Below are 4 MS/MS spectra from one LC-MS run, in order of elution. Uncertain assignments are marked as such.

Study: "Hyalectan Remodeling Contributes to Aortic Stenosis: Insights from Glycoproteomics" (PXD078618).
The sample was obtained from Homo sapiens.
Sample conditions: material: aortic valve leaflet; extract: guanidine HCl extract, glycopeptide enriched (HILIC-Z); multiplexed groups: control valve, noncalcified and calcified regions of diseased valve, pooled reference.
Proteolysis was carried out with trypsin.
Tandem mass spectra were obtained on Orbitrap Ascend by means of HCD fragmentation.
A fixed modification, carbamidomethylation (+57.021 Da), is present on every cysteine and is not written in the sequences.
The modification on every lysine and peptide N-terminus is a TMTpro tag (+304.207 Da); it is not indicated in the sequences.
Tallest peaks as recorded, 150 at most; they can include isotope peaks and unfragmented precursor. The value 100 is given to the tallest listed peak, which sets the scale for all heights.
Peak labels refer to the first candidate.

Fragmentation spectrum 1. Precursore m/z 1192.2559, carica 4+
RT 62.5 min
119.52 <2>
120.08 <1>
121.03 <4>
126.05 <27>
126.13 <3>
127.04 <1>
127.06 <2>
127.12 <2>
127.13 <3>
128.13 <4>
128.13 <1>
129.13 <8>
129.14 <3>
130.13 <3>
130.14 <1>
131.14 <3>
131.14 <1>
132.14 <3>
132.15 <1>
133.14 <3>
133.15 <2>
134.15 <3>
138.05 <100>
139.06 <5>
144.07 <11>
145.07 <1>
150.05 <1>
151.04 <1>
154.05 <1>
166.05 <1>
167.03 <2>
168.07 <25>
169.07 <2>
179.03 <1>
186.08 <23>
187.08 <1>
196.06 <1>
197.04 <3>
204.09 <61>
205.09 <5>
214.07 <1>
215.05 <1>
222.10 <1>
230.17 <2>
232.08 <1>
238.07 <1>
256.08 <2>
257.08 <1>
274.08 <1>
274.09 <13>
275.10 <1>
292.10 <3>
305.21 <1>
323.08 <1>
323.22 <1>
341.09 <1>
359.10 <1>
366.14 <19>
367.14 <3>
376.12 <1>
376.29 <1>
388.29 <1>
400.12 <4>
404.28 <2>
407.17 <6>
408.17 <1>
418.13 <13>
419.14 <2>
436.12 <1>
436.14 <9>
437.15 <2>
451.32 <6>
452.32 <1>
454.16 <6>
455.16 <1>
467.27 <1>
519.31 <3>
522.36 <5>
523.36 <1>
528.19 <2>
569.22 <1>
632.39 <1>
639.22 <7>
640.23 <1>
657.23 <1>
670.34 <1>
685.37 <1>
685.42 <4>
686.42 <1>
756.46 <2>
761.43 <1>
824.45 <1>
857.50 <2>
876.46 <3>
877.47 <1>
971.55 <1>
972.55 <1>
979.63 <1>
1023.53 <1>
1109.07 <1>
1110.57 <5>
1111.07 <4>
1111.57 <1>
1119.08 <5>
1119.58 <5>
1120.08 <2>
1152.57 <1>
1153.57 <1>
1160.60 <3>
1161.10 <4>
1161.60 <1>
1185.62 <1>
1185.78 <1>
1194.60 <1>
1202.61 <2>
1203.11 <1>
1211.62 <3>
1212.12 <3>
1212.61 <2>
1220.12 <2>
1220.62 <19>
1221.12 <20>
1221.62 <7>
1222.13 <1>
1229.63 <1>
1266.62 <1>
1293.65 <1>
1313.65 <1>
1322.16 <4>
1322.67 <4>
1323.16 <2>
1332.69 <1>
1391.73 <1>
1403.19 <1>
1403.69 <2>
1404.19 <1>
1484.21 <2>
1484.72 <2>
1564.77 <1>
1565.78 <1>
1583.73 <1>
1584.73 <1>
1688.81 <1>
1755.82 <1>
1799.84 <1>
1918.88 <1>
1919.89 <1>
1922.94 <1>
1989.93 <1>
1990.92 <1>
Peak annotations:
126.13: tag reporter
127.12: tag reporter
127.13: tag reporter
128.13: tag reporter
128.13: tag reporter
129.13: tag reporter
129.14: tag reporter
130.13: tag reporter
130.14: tag reporter
131.14: tag reporter
131.14: tag reporter
132.14: tag reporter
132.15: tag reporter
133.14: tag reporter
133.15: tag reporter
134.15: tag reporter
138.05: HexNAc fragment
139.06: HexNAc fragment M+1
144.07: HexNAc fragment
145.07: HexNAc fragment M+1
168.07: HexNAc-2H2O
169.07: HexNAc-2H2O M+1
186.08: HexNAc-H2O
187.08: HexNAc-H2O M+1
204.09: HexNAc
205.09: HexNAc M+1
274.09: NeuAc-H2O
275.10: NeuAc-H2O M+1
292.10: NeuAc
305.21: cleaved tag
366.14: HexHexNAc
367.14: HexHexNAc M+1
404.28: b1
451.32: y1
452.32: y1 M+1
519.31: b2
522.36: y2
523.36: y2 M+1
528.19: Hex2HexNAc
632.39: b3
685.42: y3
686.42: y3 M+1
756.46: y4
857.50: y5
876.46: b5
877.47: b5 M+1
1023.53: b6
1119.08: Y0^2
1119.58: Y0^2 M+1
1120.08: Y0^2 M+2
1152.57: b7
1153.57: b7 M+1
1220.62: Y1^2
1221.12: Y1^2 M+1
1221.62: Y1^2 M+2
1222.13: Y1^2 M+3
1322.16: Y2^2
1322.67: Y2^2 M+1
1323.16: Y2^2 M+2
1403.19: Y3^2
1403.69: Y3^2 M+1
1404.19: Y3^2 M+2
1484.21: Y4^2
1484.72: Y4^2 M+1
Possible sequences:
#1 VDLEDFENNTAYAK with an N-glycan of about 2529 Da, composition not settled | probable

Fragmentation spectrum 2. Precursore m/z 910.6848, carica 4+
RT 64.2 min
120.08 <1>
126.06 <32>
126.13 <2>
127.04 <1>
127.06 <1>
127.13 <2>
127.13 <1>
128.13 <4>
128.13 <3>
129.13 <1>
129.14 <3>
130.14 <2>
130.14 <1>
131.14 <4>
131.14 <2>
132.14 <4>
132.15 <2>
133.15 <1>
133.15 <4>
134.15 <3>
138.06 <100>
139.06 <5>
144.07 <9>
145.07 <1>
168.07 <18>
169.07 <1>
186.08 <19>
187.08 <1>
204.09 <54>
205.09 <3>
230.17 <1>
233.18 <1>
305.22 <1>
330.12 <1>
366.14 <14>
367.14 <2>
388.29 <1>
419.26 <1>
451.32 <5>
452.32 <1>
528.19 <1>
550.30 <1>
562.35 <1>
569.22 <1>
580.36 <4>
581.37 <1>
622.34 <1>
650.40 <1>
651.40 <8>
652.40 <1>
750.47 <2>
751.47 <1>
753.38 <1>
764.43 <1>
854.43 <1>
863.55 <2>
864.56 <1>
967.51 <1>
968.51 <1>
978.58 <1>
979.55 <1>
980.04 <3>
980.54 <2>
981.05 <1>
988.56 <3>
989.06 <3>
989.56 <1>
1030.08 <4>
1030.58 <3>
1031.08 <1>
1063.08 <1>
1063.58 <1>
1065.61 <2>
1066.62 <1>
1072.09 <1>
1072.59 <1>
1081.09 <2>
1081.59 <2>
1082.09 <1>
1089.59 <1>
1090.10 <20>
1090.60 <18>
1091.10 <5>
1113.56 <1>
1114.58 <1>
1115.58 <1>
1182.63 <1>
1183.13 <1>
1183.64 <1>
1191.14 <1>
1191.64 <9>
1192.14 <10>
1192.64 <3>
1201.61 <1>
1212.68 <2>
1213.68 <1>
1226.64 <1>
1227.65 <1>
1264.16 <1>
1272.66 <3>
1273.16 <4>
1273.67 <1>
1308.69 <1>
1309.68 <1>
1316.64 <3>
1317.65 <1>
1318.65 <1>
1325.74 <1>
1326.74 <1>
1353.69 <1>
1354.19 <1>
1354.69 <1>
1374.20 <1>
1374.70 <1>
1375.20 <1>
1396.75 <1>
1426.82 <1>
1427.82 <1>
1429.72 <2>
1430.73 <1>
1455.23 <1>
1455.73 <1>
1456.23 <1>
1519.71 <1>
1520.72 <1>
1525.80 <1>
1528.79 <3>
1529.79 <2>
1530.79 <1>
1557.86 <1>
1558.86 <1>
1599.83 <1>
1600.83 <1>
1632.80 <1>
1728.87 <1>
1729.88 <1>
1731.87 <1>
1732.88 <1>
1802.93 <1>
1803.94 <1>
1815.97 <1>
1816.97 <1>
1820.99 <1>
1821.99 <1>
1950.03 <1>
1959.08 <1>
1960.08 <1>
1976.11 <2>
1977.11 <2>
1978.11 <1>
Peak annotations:
126.13: tag reporter
127.13: tag reporter
127.13: tag reporter
128.13: tag reporter
128.13: tag reporter
129.13: tag reporter
129.14: tag reporter
130.14: tag reporter
130.14: tag reporter
131.14: tag reporter
131.14: tag reporter
132.14: tag reporter
132.15: tag reporter
133.15: tag reporter
133.15: tag reporter
134.15: tag reporter
138.06: HexNAc fragment
139.06: HexNAc fragment M+1
144.07: HexNAc fragment
145.07: HexNAc fragment M+1
168.07: HexNAc-2H2O
169.07: HexNAc-2H2O M+1
186.08: HexNAc-H2O
187.08: HexNAc-H2O M+1
204.09: HexNAc
205.09: HexNAc M+1
305.22: cleaved tag
366.14: HexHexNAc
367.14: HexHexNAc M+1
451.32: y1
452.32: y1 M+1
562.35: y2-H2O
580.36: y2
581.37: y2 M+1
651.40: y3
652.40: y3 M+1
750.47: y4
751.47: y4 M+1
863.55: y5
864.56: y5 M+1
988.56: Y0^2
989.06: Y0^2 M+1
989.56: Y0^2 M+2
1065.61: y7
1066.62: y7 M+1
1090.10: Y1^2
1090.60: Y1^2 M+1
1091.10: Y1^2 M+2
1191.64: Y2^2
1192.14: Y2^2 M+1
1192.64: Y2^2 M+2
1212.68: y8
1213.68: y8 M+1
1272.66: Y3^2
1273.16: Y3^2 M+1
1273.67: Y3^2 M+2
1353.69: Y4^2
1354.19: Y4^2 M+1
1354.69: Y4^2 M+2
1976.11: Y0
1977.11: Y0 M+1
1978.11: Y0 M+2
Possible sequences:
#1 N(HexNAc5Hex4)MTLFSDLVAEK | probable

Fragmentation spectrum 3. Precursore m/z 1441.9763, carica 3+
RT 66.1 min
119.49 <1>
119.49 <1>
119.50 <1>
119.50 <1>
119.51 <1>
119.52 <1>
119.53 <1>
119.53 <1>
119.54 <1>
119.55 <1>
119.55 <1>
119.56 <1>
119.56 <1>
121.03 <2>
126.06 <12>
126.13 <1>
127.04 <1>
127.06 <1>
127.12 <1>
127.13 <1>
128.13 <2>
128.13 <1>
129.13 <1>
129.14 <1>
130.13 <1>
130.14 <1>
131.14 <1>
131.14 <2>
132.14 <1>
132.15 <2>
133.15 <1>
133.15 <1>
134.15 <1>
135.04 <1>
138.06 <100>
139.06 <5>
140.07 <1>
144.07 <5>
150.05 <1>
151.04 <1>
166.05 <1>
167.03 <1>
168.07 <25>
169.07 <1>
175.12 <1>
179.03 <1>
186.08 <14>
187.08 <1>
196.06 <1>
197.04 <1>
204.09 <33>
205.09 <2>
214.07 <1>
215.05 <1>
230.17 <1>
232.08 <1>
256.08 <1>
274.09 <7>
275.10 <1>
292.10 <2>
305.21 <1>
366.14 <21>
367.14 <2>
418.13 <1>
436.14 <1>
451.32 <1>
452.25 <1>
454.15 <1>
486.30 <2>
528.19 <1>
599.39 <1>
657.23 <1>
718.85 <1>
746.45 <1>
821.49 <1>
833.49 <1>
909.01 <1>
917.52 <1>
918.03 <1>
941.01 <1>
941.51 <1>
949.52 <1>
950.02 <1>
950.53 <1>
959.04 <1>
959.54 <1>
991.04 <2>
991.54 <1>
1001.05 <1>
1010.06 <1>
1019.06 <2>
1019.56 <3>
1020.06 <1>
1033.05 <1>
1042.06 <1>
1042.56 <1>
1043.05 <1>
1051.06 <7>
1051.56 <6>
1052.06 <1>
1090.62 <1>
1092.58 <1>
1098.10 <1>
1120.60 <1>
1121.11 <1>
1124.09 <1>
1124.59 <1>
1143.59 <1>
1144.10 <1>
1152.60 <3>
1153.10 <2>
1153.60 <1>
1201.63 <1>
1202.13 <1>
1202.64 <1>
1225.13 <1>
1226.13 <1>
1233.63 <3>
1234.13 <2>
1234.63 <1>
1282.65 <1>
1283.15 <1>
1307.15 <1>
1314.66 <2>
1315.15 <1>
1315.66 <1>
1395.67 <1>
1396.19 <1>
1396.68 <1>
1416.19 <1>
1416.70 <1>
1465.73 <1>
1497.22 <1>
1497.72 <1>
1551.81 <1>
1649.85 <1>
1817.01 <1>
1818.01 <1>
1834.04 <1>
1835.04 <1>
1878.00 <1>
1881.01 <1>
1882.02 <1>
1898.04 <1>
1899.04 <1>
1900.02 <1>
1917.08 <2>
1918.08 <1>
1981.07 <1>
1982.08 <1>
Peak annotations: none
Possible sequences: no confident match

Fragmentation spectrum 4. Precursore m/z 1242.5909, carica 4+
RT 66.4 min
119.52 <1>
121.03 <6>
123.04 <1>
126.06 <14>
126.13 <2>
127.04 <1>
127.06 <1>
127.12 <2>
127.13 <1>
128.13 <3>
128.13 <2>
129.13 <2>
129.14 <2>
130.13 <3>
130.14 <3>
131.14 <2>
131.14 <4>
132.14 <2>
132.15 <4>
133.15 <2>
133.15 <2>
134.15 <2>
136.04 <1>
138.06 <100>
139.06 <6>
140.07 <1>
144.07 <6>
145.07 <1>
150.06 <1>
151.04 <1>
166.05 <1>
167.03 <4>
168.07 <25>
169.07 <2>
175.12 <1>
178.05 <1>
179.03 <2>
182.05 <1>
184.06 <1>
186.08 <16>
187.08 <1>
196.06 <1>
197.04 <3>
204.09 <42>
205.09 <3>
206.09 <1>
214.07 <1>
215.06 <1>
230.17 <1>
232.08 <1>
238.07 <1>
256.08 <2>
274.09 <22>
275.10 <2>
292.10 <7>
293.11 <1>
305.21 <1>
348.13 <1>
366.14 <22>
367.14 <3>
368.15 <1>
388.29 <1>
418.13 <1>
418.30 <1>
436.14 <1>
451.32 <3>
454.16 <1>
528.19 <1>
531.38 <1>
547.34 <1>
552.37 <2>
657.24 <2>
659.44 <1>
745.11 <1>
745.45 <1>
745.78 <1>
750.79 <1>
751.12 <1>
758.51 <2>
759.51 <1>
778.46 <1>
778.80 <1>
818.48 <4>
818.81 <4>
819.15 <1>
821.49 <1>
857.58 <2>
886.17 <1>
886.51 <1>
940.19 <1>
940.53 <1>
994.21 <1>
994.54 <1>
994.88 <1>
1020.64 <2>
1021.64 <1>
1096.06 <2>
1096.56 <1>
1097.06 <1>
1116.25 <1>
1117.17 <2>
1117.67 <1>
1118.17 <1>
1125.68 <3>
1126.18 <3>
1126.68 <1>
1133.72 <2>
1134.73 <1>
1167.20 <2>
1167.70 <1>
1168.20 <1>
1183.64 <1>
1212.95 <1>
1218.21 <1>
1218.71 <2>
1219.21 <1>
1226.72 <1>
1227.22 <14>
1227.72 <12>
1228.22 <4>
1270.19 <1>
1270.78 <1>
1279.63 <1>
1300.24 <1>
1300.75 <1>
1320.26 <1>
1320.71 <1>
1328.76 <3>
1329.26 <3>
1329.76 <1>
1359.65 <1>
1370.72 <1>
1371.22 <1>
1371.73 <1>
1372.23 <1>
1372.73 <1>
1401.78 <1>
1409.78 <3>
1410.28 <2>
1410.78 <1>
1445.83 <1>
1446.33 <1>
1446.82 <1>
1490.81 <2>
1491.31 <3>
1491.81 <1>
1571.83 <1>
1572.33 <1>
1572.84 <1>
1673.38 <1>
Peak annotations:
126.13: tag reporter
127.12: tag reporter
127.13: tag reporter
128.13: tag reporter
128.13: tag reporter
129.13: tag reporter
129.14: tag reporter
130.13: tag reporter
130.14: tag reporter
131.14: tag reporter
131.14: tag reporter
132.14: tag reporter
132.15: tag reporter
133.15: tag reporter
133.15: tag reporter
134.15: tag reporter
138.06: HexNAc fragment
139.06: HexNAc fragment M+1
144.07: HexNAc fragment
145.07: HexNAc fragment M+1
168.07: HexNAc-2H2O
169.07: HexNAc-2H2O M+1
186.08: HexNAc-H2O
187.08: HexNAc-H2O M+1
204.09: HexNAc
205.09: HexNAc M+1
206.09: HexNAc M+2
274.09: NeuAc-H2O
275.10: NeuAc-H2O M+1
292.10: NeuAc
293.11: NeuAc M+1
305.21: cleaved tag
366.14: HexHexNAc
367.14: HexHexNAc M+1
368.15: HexHexNAc M+2
418.30: b1
451.32: y1
528.19: Hex2HexNAc
552.37: y2
657.24: HexHexNAcNeuAc
659.44: b3
758.51: b4
759.51: b4 M+1
818.48: Y1^3
818.81: Y1^3 M+1
819.15: Y1^3 M+2
857.58: b5
1020.64: b6
1021.64: b6 M+1
1125.68: Y0^2
1126.18: Y0^2 M+1
1126.68: Y0^2 M+2
1133.72: b7
1134.73: b7 M+1
1227.22: Y1^2
1227.72: Y1^2 M+1
1228.22: Y1^2 M+2
1328.76: Y2^2
1329.26: Y2^2 M+1
1329.76: Y2^2 M+2
1409.78: Y3^2
1410.28: Y3^2 M+1
1410.78: Y3^2 M+2
1490.81: Y4^2
1491.31: Y4^2 M+1
1491.81: Y4^2 M+2
Possible sequences:
#1 LLQVVYLHSNNITK plus an N-glycan near 2717 Da; its composition is open | probable